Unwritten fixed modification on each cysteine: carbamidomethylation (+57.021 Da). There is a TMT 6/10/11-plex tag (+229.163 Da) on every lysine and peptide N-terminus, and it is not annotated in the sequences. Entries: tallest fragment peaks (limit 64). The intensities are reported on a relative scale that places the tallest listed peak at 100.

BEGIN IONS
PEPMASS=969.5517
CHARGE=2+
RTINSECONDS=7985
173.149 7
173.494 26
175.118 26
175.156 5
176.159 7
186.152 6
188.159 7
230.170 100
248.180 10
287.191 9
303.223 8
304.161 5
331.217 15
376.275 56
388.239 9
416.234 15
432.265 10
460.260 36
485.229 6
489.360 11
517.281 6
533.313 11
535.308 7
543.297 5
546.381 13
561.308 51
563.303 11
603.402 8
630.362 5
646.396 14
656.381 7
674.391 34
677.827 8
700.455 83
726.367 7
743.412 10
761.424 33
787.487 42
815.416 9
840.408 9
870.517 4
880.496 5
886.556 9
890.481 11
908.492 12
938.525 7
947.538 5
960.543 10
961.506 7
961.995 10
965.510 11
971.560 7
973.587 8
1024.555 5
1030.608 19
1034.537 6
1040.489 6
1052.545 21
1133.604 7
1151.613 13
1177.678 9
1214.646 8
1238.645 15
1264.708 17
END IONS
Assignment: TETISFGSVSPGGIK
Estimated confidence: 0.99
PTMs: only the fixed ones
Neutral mass: 1937.089 Da
Residues whose order the peaks leave open: none
Annotation: 230.170 (tag ion) | 303.223 (a1) | 331.217 (b1) | 376.275 (y1) | 432.265 (a2) | 460.260 (b2) | 489.360 (y2) | 533.313 (a3) | 543.297 (b3-18) | 546.381 (y3) | 561.308 (b3) | 603.402 (y4) | 646.396 (a4) | 656.381 (b4-18) | 674.391 (b4) | 700.455 (y5) | 743.412 (b5-18) | 761.424 (b5) | 787.487 (y6) | 880.496 (a6) | 886.556 (y7) | 890.481 (b6-18) | 908.492 (b6) | 960.543 (p-18^2+) | 965.510 (b7) | 973.587 (y8) | 1024.555 (a8) | 1030.608 (y9) | 1034.537 (b8-18) | 1052.545 (b8) | 1133.604 (b9-18) | 1151.613 (b9) | 1177.678 (y10) | 1238.645 (b10) | 1264.708 (y11)
Further peaks fit a co-eluting peptide: GEFYNEASNLQVAIR [z=2] - 175.118 (y1) | 416.234 (b2) | 563.303 (b3) | 726.367 (b4) | 840.408 (b5) | 971.560 (y9) | 1040.489 (b7) | 1214.646 (y11)

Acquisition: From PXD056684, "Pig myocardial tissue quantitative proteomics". The sample material stems from Sus scrofa domesticus. The study asks how low cumulative doses of doxorubicin affect the myocardium of pigs with pre-existing left ventricular pressure overload from aortic banding. Sixteen pigs were split into control, doxorubicin, banding and banding plus doxorubicin groups, and the heart tissue was analysed by TMT10plex quantitative proteomics, with groups mixed within each multiplex run. Sample details: strain: Large White; material: myocardial tissue. The digest was prepared with trypsin. Instrument: Orbitrap Fusion (fragmentation by HCD).